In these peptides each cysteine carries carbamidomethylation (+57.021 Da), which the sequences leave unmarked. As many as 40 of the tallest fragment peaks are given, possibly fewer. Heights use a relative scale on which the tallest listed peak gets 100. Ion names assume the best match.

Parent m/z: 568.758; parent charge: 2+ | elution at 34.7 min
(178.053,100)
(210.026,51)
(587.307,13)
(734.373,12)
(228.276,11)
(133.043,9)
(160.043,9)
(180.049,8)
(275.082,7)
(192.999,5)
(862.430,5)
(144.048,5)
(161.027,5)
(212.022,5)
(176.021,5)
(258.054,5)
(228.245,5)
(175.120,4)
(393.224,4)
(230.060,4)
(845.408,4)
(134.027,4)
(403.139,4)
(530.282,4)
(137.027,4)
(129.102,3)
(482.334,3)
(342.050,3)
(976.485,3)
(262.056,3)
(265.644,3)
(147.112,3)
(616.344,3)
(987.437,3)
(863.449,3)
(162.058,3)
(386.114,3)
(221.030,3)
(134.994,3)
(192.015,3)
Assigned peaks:
- 175.120: y1 +R
- 393.224: y3 +FA
- 530.282: y4 +H
- 265.644: y4++
- 587.307: y5 +G
- 734.373: y6 +F
- 862.430: y7 +Q
- 976.485: y8 +N
- 275.082: b2 +CN
- 403.139: b3 +Q
- 845.408: y7-NH3
- 258.054: b2-NH3
- 386.114: b3-NH3
- 133.043: a1
Candidate sequences:
  CNQFGHFAR - 0.99
Calculated monoisotopic mass: 1135.4981 Da; Explained intensity: 24%; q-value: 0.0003; Source protein: CCHC-type zinc finger protein CG3800 (LOC112460719, A0A6J1QG52); Residues whose order the peaks leave open: F7-A8

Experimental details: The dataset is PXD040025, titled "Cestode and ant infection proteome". The sample analysed here came from Temnothorax nylanderi. Protease used: trypsin. Fragmentation: HCD; instrument: Q Exactive HF.